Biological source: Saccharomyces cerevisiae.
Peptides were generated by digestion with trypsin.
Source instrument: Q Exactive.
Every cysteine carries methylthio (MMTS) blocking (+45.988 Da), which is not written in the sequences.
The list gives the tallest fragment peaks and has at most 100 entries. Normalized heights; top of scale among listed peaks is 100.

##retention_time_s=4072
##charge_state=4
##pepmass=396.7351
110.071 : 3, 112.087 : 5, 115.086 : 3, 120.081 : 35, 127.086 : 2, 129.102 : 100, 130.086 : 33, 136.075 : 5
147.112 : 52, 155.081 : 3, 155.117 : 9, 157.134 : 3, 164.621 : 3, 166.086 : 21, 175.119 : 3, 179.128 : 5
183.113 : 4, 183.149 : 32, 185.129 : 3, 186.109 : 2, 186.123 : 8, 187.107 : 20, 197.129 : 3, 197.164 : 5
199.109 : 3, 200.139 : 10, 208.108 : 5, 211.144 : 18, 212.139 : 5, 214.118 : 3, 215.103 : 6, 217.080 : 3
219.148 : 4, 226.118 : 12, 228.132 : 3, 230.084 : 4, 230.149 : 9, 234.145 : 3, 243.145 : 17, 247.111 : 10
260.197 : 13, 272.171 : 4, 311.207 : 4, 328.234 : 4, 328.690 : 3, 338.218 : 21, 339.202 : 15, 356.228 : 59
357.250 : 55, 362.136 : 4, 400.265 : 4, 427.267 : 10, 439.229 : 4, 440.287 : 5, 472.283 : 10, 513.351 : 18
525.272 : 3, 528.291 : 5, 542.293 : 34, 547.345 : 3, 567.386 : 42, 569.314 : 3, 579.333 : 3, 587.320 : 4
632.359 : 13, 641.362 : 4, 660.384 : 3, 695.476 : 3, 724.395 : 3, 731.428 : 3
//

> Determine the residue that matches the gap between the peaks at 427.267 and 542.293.
Observed difference: 115.026. Matching residue: aspartate (D). Residue mass: 115.027.

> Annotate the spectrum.
129.102 y_1-H2O
356.228 b_3
357.250 y_3
147.112 y_1
567.386 y_5
542.293 b_5
130.086 y_1-NH3
183.149 internal PL-CO
338.218 b_3-H2O
187.107 internal DV-CO
211.144 internal PL
243.145 b_2
339.202 b_3-NH3
260.197 y_2
226.118 b_2-NH3
200.139 internal NI-CO
472.283 y_8 2+
427.267 b_4
247.111 internal VM[Oxidation]
230.149 internal TK
215.103 internal DV
179.128 y_3 2+
212.139 internal TK-H2O
440.287 y_8-CH4SO 2+
362.136 internal DVM[Oxidation]
328.234 a_3
641.362 b_6
157.134 internal IA-CO
695.476 y_6
525.272 b_5-NH3
579.333 y_10 2+
185.129 internal IA
228.132 internal NI
724.395 b_7-CH4SO

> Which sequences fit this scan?
KNIADVM[Oxidation]TKPLPIK
Confidence: 0.99

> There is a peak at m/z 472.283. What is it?
The ion y_8 2+ gives the peak at m/z 472.283; it corresponds to the last 8 residues (MTKPLPIK), charge 2+.

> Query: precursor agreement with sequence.
Calculated m/z: 396.7352; error: -0.2 ppm.